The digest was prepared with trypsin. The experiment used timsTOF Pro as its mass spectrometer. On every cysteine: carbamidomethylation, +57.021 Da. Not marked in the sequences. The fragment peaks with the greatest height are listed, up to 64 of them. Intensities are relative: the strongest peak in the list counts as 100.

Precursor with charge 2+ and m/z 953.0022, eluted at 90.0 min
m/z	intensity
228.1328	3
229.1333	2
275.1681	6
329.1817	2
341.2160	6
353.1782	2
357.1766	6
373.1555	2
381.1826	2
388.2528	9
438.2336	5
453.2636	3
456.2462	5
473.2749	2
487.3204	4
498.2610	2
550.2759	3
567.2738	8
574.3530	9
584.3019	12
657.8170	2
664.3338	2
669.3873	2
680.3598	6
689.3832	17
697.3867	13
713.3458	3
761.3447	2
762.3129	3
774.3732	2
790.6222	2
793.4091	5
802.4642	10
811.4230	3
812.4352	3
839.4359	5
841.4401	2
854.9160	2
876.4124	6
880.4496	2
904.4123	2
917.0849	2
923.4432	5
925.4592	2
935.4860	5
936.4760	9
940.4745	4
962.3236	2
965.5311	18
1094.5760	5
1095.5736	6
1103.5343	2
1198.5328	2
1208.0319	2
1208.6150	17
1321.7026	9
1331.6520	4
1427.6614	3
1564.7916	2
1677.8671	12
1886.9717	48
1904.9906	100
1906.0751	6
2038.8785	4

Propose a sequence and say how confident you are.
{"QVIDQLNEYLDSVIQK": 0.99}

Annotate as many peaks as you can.
precursor (1904.9906) | y8 (965.5311) | y6 (689.3832) | y10 (1208.6150) | b6 (697.3867) | b5 (584.3019) | y14 (1677.8671) | y7 (802.4642) | y11 (1321.7026) | y3 (388.2528) | y5 (574.3530) | b5-NH3 (567.2738) | b3 (341.2160) | int. IDQ (357.1766) | y2 (275.1681) | y9 iso1 (1095.5736) | b6-NH3 (680.3598) | b4 (456.2462) | y14 2+ (839.4359) | b8-NH3 (923.4432) | y9 (1094.5760) | b7-H2O (793.4091) | b4-H2O (438.2336) | y4 (487.3204) | b8 (940.4745) | b11 (1331.6520) | b2 (228.1328) | b7 (811.4230) | a6 (669.3873) | y13 (1564.7916) | b9 (1103.5343) | y13-NH3 2+ (774.3732) | y15-NH3 2+ (880.4496)

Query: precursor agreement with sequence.
m/z calculated: 953.0018. Resulting error: +0.4 ppm.

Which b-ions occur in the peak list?
b2, b3, b4, b5, b6, b7, b8, b9 and b11.

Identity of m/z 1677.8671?
m/z 1677.8671 is y14: the last 14 residues (IDQLNEYLDSVIQK), charge 1+.